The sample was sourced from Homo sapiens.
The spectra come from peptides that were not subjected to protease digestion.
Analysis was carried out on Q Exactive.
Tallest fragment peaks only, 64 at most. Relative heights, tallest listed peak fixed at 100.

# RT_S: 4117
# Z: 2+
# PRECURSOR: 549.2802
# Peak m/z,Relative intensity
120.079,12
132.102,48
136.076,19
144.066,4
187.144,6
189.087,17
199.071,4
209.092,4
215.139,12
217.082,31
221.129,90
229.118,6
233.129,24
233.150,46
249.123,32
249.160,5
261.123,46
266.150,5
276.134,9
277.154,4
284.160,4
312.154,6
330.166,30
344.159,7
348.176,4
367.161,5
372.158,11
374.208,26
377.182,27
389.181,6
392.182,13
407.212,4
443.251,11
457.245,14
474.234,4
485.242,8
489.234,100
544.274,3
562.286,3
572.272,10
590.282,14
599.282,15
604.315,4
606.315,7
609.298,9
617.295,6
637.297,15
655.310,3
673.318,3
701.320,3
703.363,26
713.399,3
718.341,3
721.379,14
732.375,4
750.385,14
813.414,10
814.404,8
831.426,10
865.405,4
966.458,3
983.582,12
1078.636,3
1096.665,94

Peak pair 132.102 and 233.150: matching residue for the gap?
The residue matching the gap of 101.048 is threonine (T), residue mass 101.048.

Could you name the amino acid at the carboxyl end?
Leucine or isoleucine, symbol L/I.

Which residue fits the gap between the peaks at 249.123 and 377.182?
The observed gap, 128.059, agrees with the residue mass of glutamine (Q), 128.059.

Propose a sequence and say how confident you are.
TFQPYLDTL 99%

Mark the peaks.
y1 at 132.102, y2 at 233.150, y3 at 348.176, y6 at 721.379, b2 at 249.123, b3 at 377.182, b4 at 474.234, b5 at 637.297, b6 at 750.385, b7 at 865.405, b8 at 966.458, y2-H2O at 215.139, y3-H2O at 330.166, y4-H2O at 443.251, y5-H2O at 606.315, y6-H2O at 703.363, y7-H2O at 831.426, b6-H2O at 732.375, a2 at 221.129, internal-DT-CO at 189.087, internal-DT-H2O at 199.071, internal-DT at 217.082, internal-LD at 229.118, internal-PY-CO at 233.129, internal-YL-CO at 249.160, internal-PY at 261.123, internal-FQ at 276.134, internal-YL at 277.154, internal-PYL at 374.208, internal-QPY at 389.181, internal-YLD at 392.182, internal-PYLD at 489.234, internal-PYLDT at 590.282, Imm-F at 120.079, Imm-Y at 136.076

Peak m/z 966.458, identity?
What appears at m/z 966.458 is b8, namely the first 8 residues (TFQPYLDT), charge 1+.